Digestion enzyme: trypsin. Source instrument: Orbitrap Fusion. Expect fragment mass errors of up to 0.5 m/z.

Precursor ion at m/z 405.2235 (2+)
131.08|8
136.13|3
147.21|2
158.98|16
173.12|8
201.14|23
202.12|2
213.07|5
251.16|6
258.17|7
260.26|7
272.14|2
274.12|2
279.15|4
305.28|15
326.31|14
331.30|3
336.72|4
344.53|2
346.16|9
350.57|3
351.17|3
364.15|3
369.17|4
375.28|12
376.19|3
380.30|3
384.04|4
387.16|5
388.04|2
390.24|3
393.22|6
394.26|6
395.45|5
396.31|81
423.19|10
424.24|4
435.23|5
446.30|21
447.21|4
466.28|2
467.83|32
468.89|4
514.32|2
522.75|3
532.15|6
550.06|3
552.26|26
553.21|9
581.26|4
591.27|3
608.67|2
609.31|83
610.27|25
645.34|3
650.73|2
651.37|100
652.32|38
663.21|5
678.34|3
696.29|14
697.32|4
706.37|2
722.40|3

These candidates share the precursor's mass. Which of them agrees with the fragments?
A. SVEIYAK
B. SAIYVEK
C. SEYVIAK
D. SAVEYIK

SAVEYIK (D).

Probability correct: 0.99
What each peak is: y5+ = 651.37, precursor-H2O++ = 396.31, y5+ iso1 = 652.32, y4+ = 552.26, b2+ = 158.98, y5++ = 326.31, y3+ = 423.19, y4+ iso1 = 553.21, a2+ = 131.08, b3+ = 258.17, y2+ = 260.26, b5-H2O+ = 532.15, b4+ = 387.16, b4-H2O+ = 369.17, y3+ iso1 = 424.24, imm. Y = 136.13, y6+ = 722.40, b6-H2O+ = 645.34, y1+ = 147.21